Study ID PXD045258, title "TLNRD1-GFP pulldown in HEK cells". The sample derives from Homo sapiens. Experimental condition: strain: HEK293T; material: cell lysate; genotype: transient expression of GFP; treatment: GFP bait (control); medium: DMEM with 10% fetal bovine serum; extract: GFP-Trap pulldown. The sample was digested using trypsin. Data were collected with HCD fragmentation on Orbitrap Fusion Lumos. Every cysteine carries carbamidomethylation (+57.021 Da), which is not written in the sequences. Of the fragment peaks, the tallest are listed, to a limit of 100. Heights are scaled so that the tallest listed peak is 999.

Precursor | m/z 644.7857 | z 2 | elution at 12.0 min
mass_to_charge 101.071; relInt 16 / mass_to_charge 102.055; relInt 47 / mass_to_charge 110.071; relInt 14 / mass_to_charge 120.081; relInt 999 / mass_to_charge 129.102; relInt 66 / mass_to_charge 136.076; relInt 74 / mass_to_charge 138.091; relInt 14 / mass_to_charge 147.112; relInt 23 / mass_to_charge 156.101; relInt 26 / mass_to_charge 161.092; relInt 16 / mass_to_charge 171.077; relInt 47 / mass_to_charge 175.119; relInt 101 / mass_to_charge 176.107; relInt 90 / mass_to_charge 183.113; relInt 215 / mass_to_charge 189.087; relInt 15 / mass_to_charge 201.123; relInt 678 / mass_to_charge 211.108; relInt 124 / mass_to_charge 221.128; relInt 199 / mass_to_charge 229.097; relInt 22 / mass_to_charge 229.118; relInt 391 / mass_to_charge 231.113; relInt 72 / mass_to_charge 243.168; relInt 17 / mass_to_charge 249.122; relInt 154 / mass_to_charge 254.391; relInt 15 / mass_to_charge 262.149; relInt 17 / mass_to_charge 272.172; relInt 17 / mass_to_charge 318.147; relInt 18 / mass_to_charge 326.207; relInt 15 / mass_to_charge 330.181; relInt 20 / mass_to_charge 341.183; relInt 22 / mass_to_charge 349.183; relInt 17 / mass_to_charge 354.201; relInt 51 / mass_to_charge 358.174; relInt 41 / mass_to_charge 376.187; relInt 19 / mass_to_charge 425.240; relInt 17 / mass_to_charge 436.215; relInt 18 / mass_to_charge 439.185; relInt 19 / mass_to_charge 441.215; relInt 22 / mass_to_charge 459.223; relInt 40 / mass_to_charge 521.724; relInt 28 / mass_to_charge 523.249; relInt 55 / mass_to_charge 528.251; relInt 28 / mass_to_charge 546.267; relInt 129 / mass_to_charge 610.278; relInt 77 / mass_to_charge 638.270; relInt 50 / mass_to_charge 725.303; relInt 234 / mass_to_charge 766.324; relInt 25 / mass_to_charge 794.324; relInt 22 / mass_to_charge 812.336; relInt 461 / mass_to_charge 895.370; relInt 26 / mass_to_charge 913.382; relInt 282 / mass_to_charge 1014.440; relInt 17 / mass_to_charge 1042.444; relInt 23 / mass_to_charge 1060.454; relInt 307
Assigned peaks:
175.119,y1+
262.149,y2+
349.183,y3+
436.215,y4+
523.249,y5+
610.278,y6+
725.303,y7+
812.336,y8+
913.382,y9+
1060.454,y10+
229.118,b2+
376.187,b3+
766.324,b7+
794.324,y8-H2O+
895.370,y9-H2O+
1042.444,y10-H2O+
521.724,y10-H2O++
211.108,b2-H2O+
358.174,b3-H2O+
459.223,b4-H2O+
102.055,a1+
201.123,a2+
161.092,TS-CO internal
171.077,TS-H2O internal
189.087,TS internal
221.128,FT-CO internal
231.113,FT-H2O internal
249.122,FT internal
120.081,imm. F
Putative peptide: EVFTSS(+27.99)SSSSSR (about even); alternatively EVFTSSS(+27.99)SSSSR (less likely)
The doubt is over which residue is modified.
Protein: Keratin, type I cytoskeletal 16 (KRT16, P08779)
Location: 442-453
Taxon: Homo sapiens